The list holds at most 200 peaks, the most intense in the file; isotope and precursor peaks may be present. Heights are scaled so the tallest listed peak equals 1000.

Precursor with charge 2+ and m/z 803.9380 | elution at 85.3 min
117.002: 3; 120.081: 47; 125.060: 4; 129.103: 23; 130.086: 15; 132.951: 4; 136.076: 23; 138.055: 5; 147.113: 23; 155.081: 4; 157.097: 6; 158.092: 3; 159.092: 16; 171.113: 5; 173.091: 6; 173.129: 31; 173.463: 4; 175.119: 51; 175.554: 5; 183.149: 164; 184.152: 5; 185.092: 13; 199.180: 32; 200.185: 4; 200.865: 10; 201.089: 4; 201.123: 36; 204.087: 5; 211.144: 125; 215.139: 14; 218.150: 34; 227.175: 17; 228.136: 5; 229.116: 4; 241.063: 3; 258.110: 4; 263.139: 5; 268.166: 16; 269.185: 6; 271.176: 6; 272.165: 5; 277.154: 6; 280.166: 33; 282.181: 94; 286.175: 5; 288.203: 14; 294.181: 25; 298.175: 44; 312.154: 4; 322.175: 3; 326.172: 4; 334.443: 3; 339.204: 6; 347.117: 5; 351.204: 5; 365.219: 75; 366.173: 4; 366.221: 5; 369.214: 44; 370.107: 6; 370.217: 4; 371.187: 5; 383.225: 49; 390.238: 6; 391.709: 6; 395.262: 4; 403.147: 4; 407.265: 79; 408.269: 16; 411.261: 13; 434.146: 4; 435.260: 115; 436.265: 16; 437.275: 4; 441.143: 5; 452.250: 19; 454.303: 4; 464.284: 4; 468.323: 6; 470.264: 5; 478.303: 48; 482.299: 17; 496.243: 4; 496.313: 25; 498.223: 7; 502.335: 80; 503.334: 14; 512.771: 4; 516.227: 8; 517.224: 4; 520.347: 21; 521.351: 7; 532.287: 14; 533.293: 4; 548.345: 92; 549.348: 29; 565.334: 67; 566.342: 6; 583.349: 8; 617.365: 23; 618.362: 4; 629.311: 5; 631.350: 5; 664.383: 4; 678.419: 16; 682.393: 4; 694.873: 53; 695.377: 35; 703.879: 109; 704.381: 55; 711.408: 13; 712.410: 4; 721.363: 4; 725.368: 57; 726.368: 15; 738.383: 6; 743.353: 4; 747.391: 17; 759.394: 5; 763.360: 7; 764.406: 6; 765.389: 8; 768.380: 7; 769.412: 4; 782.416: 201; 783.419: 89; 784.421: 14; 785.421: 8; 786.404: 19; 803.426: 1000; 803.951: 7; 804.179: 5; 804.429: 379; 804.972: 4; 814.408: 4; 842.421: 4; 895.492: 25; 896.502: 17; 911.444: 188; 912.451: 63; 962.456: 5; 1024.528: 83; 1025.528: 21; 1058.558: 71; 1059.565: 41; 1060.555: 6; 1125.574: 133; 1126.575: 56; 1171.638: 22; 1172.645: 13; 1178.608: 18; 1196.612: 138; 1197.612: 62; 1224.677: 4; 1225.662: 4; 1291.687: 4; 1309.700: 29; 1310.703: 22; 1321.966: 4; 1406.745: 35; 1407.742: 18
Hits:
  ISPLATIWC[Carbamidomethyl]SLFAK 0.99
Elemental formula: C76H119N17O19S
Calculated monoisotopic mass: 1605.8589 Da
Mass error: +1.6 ppm
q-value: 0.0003
Neutral mass: 1605.861 Da
Order not fixed by the main ion series: none
Peaks accounted for:
120.081: imm F
129.103: y1-H2O
130.086: y1-NH3
147.113: y1
155.081: int(AT-H2O)
157.097: int(SP-CO)
159.092: imm W
173.091: int(AT)
173.129: a2
183.149: int(PL-CO)
184.152: int(PL-CO) isotope
185.092: int(SP)
201.123: b2
211.144: int(PL)
215.139: int(TI)
218.150: y2
268.166: int(LAT-H2O)
280.166: b3-H2O
282.181: int(PLA)
286.175: int(LAT)
298.175: b3
347.117: int(WC[Carbamidomethyl])
365.219: y3
366.221: y3 isotope
369.214: int(SPLA)
370.217: int(SPLA) isotope
411.261: b4
434.146: int(WC[Carbamidomethyl]S)
454.303: a5
464.284: b5-H2O
478.303: y4
482.299: b5
496.313: int(PLATI)
512.771: y8++
565.334: y5
566.342: y5 isotope
583.349: b6
678.419: b7-H2O
682.393: int(PLATIW)
694.873: y12-H2O++
695.377: y12-H2O++ isotope
703.879: y12++
704.381: y12++ isotope
725.368: y6
726.368: y6 isotope
738.383: y13-H2O++
747.391: y13++
911.444: y7
912.451: y7 isotope
1024.528: y8
1025.528: y8 isotope
1125.574: y9
1126.575: y9 isotope
1178.608: y10-H2O
1196.612: y10
1197.612: y10 isotope
1291.687: y11-H2O
1309.700: y11
1310.703: y11 isotope
1406.745: y12
1407.742: y12 isotope

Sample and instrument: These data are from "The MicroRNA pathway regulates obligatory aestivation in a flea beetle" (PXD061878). Species of origin: Psylliodes chrysocephalus. Cleavage enzyme: trypsin. Peptides were fragmented with HCD and the spectra were recorded on Q Exactive.